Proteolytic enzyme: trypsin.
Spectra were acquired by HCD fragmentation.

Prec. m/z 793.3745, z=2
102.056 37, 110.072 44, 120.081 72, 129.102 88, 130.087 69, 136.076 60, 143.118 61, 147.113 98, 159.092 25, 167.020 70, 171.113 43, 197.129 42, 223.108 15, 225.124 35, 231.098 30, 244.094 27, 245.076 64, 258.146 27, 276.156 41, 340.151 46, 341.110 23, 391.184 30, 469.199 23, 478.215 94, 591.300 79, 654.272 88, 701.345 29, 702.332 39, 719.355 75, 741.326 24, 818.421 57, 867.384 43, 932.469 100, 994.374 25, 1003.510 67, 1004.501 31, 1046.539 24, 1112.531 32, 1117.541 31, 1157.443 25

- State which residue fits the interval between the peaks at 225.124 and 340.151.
  The observed gap, 115.027, agrees with the residue mass of aspartate (D), 115.027.

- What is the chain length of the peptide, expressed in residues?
  14 amino acid residues.

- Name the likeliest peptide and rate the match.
  * [Gln->pyro-Glu]-QLDENANVQLSDEK [99%]

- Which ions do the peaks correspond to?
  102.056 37 imm. E, 110.072 44 unassigned, 120.081 72 unassigned, 129.102 88 y1-H2O, 130.087 69 y1-NH3, 136.076 60 unassigned, 143.118 61 unassigned, 147.113 98 y1, 159.092 25 unassigned, 167.020 70 unassigned, 171.113 43 unassigned, 197.129 42 a2, 223.108 15 unassigned, 225.124 35 b2, 231.098 30 unassigned, 244.094 27 EN internal, 245.076 64 DE internal, 258.146 27 y2-H2O, 276.156 41 y2, 340.151 46 b3, 341.110 23 unassigned, 391.184 30 y3, 469.199 23 b4, 478.215 94 y4, 591.300 79 y5, 654.272 88 b6, 701.345 29 y6-H2O, 702.332 39 y6-NH3, 719.355 75 y6, 741.326 24 unassigned, 818.421 57 y7, 867.384 43 b8, 932.469 100 y8, 994.374 25 unassigned, 1003.510 67 y9, 1004.501 31 unassigned, 1046.539 24 unassigned, 1112.531 32 unassigned, 1117.541 31 y10, 1157.443 25 unassigned

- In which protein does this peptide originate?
  Cytochrome P450 1A1 (CYP1A1, P04798), residues 293 to 306.

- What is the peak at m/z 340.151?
  What appears at m/z 340.151 is b3, namely the first 3 residues (QLD), charge 1+.